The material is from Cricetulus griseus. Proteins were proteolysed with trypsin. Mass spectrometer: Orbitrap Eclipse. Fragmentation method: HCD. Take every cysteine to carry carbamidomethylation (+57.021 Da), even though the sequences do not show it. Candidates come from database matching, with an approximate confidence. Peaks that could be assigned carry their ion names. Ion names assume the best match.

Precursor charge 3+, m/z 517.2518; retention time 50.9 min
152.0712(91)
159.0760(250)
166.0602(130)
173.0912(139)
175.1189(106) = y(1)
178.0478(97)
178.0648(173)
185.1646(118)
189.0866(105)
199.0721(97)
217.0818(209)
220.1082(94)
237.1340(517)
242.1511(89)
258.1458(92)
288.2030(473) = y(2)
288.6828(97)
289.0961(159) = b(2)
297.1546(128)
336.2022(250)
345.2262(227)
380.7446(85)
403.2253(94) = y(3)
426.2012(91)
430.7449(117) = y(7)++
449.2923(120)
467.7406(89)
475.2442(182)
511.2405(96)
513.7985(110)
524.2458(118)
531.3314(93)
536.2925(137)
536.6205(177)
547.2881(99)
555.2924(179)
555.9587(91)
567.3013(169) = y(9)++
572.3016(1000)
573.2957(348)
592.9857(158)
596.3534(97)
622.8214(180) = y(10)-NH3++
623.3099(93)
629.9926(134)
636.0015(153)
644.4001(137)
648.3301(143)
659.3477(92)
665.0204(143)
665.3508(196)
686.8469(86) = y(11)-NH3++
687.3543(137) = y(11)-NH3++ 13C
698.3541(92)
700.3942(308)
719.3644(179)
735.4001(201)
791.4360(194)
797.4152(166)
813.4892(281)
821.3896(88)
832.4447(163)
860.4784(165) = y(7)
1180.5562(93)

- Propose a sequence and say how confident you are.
  CQQCISELKDIR
Estimated probability: 0.99
Other contenders: none close